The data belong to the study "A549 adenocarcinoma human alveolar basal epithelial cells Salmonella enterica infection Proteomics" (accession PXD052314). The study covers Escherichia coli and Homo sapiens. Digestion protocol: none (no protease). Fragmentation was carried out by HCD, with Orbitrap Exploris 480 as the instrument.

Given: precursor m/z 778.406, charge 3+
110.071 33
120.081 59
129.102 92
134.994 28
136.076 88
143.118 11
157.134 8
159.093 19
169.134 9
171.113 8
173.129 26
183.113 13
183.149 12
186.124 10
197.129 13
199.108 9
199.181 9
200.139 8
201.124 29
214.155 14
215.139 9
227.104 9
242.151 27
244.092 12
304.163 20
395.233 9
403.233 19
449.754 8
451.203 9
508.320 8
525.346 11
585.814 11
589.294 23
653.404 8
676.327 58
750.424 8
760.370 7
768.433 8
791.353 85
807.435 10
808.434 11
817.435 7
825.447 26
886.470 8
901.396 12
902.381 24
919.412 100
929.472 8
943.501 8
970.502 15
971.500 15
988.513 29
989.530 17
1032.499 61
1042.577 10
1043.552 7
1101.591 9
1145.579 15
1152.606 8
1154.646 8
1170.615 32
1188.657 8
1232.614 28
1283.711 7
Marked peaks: 304.16 y2 +RE, 403.23 y3 +V, 589.29 y5 +GE, 676.33 y6 +S, 791.35 y7 +D, 919.41 y8 +Q, 1032.50 y9 +L, 1145.58 y10 +L, 1232.61 y11 +S, 242.15 b2 +QL, 525.35 b5 +IGI, 653.40 b6 +Q, 768.43 b7 +D, 825.45 b8 +G, 988.51 b9 +Y, 1101.59 b10 +L, 901.40 y8-H2O, 902.38 y8-NH3, 451.20 y8-H2O^2+, 395.23 b4-NH3, 508.32 b5-NH3, 750.42 b7-H2O, 807.44 b8-H2O, 970.50 b9-H2O, 1170.62 b11-H2O, 1283.71 b12-H2O, 214.16 a2, 143.12 internal IG-CO, 171.11 internal IG, 173.13 internal LS-CO, 183.11 internal LS-H2O, 201.12 internal LS, 244.09 internal QD, 136.08 immonium Y, 971.50 b9-H2O isotope
Peptide matches:
- QLIGIQDGYLSLLQDSGEVRE	high, 99%
Calculated monoisotopic mass: 2332.1911 Da | Measured neutral mass: 2332.196 Da | Residues the ladder does not order: Q1-L2, I3-I5, G17-E18, R20-E21